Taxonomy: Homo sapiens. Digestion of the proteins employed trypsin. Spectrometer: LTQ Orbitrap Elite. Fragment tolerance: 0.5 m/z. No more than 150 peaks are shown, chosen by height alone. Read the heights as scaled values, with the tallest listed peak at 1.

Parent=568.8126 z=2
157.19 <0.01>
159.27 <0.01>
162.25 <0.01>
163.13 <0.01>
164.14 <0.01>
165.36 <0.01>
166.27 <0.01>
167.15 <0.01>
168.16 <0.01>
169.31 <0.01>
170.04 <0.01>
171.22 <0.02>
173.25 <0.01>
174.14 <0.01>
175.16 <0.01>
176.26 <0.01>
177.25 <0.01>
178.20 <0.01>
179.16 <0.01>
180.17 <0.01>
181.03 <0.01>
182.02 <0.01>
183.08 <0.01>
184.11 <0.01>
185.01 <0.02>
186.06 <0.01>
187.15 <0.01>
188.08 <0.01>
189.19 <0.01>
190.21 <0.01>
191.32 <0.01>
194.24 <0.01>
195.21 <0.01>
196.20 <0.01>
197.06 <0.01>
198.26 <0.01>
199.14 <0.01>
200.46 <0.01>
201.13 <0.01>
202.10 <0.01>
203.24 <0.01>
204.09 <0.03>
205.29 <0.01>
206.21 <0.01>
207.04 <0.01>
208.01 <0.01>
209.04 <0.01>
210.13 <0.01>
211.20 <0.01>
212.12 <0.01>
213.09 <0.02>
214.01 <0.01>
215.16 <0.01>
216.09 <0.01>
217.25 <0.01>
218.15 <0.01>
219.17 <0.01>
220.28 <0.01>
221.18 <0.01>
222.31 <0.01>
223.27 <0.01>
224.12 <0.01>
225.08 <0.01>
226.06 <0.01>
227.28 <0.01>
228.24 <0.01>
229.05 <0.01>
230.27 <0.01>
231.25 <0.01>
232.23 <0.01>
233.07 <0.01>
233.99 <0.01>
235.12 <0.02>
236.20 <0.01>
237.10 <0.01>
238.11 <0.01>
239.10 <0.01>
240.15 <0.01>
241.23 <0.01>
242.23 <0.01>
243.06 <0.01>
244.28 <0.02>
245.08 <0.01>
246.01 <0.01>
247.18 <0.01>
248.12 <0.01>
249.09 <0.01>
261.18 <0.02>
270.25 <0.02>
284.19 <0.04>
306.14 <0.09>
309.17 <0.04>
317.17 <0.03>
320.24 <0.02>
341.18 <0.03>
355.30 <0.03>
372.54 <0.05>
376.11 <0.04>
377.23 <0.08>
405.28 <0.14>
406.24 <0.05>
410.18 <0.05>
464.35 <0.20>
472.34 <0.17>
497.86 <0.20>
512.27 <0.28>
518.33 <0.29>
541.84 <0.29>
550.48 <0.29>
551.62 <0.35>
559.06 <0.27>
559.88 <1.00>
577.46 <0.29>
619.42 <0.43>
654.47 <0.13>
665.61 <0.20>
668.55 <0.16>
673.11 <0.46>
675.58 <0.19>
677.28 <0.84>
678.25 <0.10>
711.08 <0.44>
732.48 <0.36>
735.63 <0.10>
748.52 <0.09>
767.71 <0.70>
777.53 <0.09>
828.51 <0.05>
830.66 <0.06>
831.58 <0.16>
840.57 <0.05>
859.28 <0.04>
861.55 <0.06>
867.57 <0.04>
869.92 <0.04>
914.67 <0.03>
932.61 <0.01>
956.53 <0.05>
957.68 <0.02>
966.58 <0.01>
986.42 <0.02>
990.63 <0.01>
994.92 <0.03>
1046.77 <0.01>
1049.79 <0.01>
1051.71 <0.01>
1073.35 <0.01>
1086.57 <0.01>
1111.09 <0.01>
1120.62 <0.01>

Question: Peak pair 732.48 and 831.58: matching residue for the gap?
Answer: The distance between the peaks is 99.10, which fits the residue mass of valine (V), 99.07.

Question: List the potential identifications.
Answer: AAYVLFYQR[Label:13C(6)] (prob. 99%)

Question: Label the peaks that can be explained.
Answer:
| m/z | ion |
|---|---|
| 309.17 | y2 |
| 472.34 | y3 |
| 619.42 | y4 |
| 732.48 | y5 |
| 831.58 | y6 |
| 497.86 | y7++ |
| 306.14 | b3 |
| 405.28 | b4 |
| 518.33 | b5 |
| 828.51 | b7 |
| 956.53 | b8 |
| 377.23 | a4 |
| 559.88 | precursor-H2O++ |
| 406.24 | b4 isotope |
| 957.68 | b8 isotope |

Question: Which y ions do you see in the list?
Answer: y2, y3, y4, y5, y6 and y7.

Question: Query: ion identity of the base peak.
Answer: That peak, m/z 559.88, is precursor-H2O++: the whole peptide after loss of water.

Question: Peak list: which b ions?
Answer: b3, b4, b5, b7 and b8.

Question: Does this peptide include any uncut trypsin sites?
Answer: Missed cleavages: none.